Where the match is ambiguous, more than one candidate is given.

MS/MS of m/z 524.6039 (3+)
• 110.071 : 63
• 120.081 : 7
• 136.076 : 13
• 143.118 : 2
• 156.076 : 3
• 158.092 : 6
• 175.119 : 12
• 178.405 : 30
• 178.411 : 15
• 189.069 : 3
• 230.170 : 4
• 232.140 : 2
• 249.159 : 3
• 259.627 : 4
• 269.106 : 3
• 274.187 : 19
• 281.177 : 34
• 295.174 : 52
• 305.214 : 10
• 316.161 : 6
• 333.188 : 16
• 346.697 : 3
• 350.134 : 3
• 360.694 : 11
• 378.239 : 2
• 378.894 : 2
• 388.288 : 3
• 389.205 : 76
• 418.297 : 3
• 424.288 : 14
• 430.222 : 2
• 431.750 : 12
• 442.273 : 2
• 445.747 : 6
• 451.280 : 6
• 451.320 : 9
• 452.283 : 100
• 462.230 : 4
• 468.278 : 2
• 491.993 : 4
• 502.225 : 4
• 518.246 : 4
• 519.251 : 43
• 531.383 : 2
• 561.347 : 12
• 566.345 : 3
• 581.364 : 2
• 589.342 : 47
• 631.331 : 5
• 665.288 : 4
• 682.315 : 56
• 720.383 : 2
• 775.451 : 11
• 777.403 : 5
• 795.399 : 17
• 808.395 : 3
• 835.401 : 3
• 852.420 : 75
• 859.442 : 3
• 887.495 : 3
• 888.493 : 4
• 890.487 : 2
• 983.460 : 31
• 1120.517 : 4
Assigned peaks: {"175.119": "y1", "232.140": "y2", "333.188": "y3", "462.230": "y4", "519.251": "y5", "682.315": "y6", "795.399": "y7", "852.420": "y8", "983.460": "y9", "1120.517": "y10", "452.283": "b1", "589.342": "b2", "295.174": "b2^2", "720.383": "b3", "360.694": "b3^2", "777.403": "b4", "389.205": "b4^2", "890.487": "b5", "445.747": "b5^2", "158.092": "y1-17", "316.161": "y3-17", "502.225": "y5-17", "665.288": "y6-17", "835.401": "y8-17", "424.288": "a1", "561.347": "a2", "189.069": "int. MG", "269.106": "int. HM", "350.134": "int. YGE", "110.071": "immonium H", "120.081": "immonium F", "136.076": "immonium Y", "305.214": "intact tag"}
Potential peptides:
- (tmtpro)-FHMGLYGETGR - high
Formula: C64[13C]7H107N17[15N]2O19S; Calculated mass: 1570.7887 Da; Share of listed intensity explained: 78%; Bond coverage: 10 of 10; Source protein: Testis-expressed protein 264 (TEX264, Q9Y6I9); Taxon: Homo sapiens; Stretches of unproven order: none

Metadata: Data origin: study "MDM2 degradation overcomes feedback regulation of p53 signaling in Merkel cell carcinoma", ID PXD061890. Taxonomy: Homo sapiens. Protein digestion was performed with trypsin. Precursors were fragmented using HCD; instrument: Orbitrap Fusion Lumos.